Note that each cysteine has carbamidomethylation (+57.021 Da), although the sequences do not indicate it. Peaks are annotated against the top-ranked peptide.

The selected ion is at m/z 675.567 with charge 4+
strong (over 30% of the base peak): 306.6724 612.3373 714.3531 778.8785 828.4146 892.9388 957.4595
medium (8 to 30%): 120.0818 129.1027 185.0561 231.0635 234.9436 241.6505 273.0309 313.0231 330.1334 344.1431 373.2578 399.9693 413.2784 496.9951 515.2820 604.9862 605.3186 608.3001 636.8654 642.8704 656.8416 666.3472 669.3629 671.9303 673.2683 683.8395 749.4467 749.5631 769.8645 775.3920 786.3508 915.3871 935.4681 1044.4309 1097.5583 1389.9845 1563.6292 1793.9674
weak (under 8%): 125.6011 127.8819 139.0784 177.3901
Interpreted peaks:
- 515.28: y5
- 612.34: y6 +P
- 306.67: y6++
- 1097.56: y11
- 656.84: y13++ +SK
- 714.35: y14++ +D
- 778.88: y15++ +E
- 828.41: y16++ +V
- 892.94: y17++ +E
- 957.46: y18++ +E
- 231.06: b2 +DD
- 344.14: b3 +L
- 673.27: b6 +DDV
- 786.35: b7 +I
- 915.39: b8 +E
- 1044.43: b9 +E
- 129.10: y1-H2O
- 666.35: y7-NH3
- 769.86: y15-H2O++
Hits:
- DDLDDVIEEVEDSKPDTTAPPSSPK - confident
Mods: none
Formula: C113H179N27O49
Theoretical neutral mass: 2698.2345 Da
Intensity explained: 63%
Bond coverage: 12 of 24

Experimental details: The sample originates from Homo sapiens. Ions fragmented via HCD.